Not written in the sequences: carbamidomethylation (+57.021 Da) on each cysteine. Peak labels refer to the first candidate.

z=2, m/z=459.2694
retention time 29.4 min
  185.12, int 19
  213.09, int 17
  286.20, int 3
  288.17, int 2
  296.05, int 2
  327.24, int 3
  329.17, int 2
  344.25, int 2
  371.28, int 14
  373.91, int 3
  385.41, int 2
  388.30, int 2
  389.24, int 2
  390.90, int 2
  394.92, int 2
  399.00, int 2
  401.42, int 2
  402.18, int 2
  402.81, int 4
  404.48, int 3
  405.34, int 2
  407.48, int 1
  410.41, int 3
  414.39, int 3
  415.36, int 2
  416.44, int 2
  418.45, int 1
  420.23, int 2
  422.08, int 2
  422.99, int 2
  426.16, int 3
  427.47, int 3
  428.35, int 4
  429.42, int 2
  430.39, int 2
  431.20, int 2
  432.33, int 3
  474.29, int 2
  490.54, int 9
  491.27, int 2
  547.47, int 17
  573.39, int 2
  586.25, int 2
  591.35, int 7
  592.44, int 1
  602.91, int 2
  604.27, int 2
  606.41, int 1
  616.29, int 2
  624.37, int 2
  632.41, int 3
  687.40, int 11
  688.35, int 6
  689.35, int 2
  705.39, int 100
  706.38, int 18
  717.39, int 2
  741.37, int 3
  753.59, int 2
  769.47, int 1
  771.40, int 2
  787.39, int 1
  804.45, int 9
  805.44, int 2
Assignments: y_3 at 389.24 | y_5 at 591.35 | y_6 at 705.39 | y_7 at 804.45 | y_7^2 at 402.81 | b_2 at 213.09 | b_3 at 327.24 | b_4 at 428.35 | y_3-H2O at 371.28 | y_6-H2O at 687.40 | a_2 at 185.12 | y_5 M+1 at 592.44 | y_6 M+1 at 706.38 | y_7 M+1 at 805.44
Rank 1: IVNTTIEK [0.99]
PTMs: none
Calculated monoisotopic mass: 916.5229 Da
Precursor mass error: +1.4 ppm
Share of listed intensity explained: 62%
Bonds covered: 5 of 7
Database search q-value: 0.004
Protein: Uncharacterized protein (mhp493, Q600G2)
Position in protein: 1169-1176
Organism: Mesomycoplasma hyopneumoniae
Neutral mass: 916.524 Da

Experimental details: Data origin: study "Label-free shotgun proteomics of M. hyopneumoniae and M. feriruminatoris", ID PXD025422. The study's record names Mesomycoplasma hyopneumoniae 232 and Mycoplasma feriruminatoris. Experimental condition: strain: 232; material: cells; medium: Hayflick medium without glucose with 0.5% sodium pyruvate; time: 48 h growth. Proteolytic enzyme: trypsin. The instrument in this experiment was LTQ Orbitrap Velos; ions were fragmented by CID. The fragment scans are low resolution (about ±0.5 m/z).